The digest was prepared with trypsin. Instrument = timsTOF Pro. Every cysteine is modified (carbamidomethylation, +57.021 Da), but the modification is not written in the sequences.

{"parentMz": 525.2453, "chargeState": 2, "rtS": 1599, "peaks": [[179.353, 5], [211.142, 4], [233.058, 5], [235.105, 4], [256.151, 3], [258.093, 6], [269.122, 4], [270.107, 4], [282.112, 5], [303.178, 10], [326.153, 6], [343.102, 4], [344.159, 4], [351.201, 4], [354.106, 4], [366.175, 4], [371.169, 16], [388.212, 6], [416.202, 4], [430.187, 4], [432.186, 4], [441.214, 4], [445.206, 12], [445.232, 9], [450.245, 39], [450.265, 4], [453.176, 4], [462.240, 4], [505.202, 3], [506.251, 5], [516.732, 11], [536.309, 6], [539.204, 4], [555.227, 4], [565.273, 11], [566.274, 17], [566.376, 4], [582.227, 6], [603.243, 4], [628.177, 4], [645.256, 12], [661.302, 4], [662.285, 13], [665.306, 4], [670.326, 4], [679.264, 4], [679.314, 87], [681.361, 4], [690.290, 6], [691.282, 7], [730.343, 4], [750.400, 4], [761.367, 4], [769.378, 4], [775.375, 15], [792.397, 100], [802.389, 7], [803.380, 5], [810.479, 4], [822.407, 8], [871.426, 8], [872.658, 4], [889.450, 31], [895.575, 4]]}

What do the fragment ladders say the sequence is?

The precursor at m/z 525.2453 with charge 2+ has a neutral mass of 1048.476 Da.

y ions read from the C-terminal end; the starting point is water plus a proton (19.018):
y2 303.178: +284.160 = possibly Q + R (order not shown)
y3 450.245: +147.067 = F
y4 565.273: +115.028 = D
y5 679.314: +114.041 = N
y6 792.397: +113.083 = L/I
y7 889.450: +97.053 = P
Going from the last y ion to the whole peptide (MH+): 160.03 = C(+57.02)

b ladder from the N-terminus, baseline proton = 1.007:
b2 258.093: +257.086 = possibly C(+57.02) + P, or E + Q (order not shown)
b3 371.169: +113.076 = L/I

Partial sequence: CPLNDF(284.160 Da). L is written for L/I.

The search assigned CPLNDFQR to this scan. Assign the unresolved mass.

- QR: calculated 284.160, observed 284.160
Its calculated mass is 1048.476 Da, and the precursor gives 1048.476.

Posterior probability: 99%
Peak assignments:
211.14,int PL
258.09,b(2)
303.18,y(2)
371.17,b(3)
445.23,y(7)^2+
450.25,y(3)
505.20,int NDFQ
516.73,precursor-NH3^2+
565.27,y(4)
582.23,b(5)-H2O
661.30,y(5)-H2O
662.29,y(5)-NH3
679.31,y(5)
775.38,y(6)-NH3
792.40,y(6)
871.43,y(7)-H2O
889.45,y(7)